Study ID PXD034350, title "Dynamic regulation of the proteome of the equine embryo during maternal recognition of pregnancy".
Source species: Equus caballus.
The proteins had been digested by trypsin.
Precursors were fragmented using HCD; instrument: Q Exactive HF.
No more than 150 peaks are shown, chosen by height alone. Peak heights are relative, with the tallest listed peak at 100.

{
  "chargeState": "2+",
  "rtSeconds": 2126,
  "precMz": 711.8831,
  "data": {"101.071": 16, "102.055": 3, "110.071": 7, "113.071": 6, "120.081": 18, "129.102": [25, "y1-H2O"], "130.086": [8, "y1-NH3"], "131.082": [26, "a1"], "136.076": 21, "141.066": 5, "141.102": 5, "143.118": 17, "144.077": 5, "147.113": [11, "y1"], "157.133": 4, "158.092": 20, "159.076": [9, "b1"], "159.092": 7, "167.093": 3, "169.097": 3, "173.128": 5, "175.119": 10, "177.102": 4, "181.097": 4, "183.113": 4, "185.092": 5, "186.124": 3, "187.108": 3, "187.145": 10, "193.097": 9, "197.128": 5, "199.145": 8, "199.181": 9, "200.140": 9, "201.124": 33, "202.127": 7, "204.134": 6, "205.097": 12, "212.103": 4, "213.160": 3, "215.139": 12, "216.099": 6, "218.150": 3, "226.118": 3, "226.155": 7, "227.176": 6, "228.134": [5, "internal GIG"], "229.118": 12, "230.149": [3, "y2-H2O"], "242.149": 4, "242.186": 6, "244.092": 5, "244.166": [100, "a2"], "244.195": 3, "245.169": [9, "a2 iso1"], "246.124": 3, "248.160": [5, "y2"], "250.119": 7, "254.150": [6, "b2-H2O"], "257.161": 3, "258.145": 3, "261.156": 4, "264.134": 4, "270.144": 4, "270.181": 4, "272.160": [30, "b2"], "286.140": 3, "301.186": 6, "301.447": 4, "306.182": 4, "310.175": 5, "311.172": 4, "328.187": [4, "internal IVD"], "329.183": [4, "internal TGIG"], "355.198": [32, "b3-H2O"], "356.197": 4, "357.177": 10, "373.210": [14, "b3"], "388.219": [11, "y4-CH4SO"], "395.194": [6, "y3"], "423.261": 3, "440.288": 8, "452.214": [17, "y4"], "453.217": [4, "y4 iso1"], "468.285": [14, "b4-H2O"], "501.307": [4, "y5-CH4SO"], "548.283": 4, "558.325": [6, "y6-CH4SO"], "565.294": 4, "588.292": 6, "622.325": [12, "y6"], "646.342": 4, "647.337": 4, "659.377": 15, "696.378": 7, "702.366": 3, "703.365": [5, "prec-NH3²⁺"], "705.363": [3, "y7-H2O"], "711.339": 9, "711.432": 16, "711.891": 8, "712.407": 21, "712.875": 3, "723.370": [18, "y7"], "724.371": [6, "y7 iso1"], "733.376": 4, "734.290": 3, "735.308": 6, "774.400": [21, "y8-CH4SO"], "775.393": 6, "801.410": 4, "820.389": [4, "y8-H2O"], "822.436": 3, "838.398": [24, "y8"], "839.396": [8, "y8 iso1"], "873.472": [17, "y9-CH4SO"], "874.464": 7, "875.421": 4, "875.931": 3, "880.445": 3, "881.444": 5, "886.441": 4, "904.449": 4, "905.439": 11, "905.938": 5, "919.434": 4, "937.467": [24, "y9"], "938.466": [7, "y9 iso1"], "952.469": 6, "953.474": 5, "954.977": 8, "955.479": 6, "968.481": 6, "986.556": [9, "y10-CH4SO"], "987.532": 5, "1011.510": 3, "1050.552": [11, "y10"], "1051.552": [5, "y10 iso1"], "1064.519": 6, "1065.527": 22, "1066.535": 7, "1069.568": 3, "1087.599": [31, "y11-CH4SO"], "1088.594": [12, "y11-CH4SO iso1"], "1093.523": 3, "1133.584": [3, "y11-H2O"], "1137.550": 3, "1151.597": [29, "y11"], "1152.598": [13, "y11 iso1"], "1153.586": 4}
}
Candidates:
- (+57.02)-TLTIVDTGIGM(+15.99)TK - 45%
- (+57.02)-TLTLVDTGIGM(+15.99)TK - 45%
Observed mass: 1421.752 Da